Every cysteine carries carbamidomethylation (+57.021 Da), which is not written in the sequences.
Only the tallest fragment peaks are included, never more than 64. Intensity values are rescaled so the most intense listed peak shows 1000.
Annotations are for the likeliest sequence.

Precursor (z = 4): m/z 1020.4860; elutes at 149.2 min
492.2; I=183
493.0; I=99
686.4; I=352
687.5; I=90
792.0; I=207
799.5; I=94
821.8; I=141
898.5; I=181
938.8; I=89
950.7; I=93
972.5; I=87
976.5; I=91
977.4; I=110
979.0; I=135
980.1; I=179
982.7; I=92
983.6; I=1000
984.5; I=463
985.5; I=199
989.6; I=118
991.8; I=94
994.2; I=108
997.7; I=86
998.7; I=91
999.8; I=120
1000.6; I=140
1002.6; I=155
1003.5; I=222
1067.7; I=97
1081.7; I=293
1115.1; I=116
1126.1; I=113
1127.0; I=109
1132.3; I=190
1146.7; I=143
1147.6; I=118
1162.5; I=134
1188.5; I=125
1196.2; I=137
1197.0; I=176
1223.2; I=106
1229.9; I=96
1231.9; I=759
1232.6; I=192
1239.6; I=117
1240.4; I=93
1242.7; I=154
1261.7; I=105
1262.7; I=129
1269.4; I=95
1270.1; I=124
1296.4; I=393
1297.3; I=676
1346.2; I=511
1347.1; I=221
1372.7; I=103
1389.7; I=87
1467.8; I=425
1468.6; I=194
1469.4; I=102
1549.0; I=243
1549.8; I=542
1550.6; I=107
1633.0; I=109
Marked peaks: 686.4 = y6 | 687.5 = y6 M+1 | 799.5 = y7 | 983.6 = y9 | 984.5 = y9 M+1 | 999.8 = b19(2+) | 1146.7 = y10 | 1147.6 = y10 M+1 | 1196.2 = b22(2+) | 1231.9 = b23(2+) | 1261.7 = y11 | 1296.4 = b24(2+) | 1372.7 = y12-NH3 | 1389.7 = y12 | 1549.0 = b28(2+) | 1549.8 = y27(2+)
Hits:
- LAGILEPNDGTCHLNGDGYYTEAEVQDYPSIGQIIQK (0.90)
Mods: only the fixed ones
Theoretical neutral mass: 4077.9266 Da
Precursor error: -2.9 ppm
Intensity explained: 38%
Bonds covered: 11 of 36
Source protein: Integrin beta (A0A8W8ML54)
Precursor neutral mass: 4077.915 Da

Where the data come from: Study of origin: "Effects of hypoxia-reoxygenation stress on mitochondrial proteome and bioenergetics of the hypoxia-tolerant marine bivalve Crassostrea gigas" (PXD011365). The sample was sourced from Magallana gigas. Sample conditions: material: gill mitochondria; extract: phosphoprotein-enriched mitochondrial proteins. For digestion, trypsin was used. Ions fragmented via CID. MS2 resolution: low (0.5 m/z tolerance).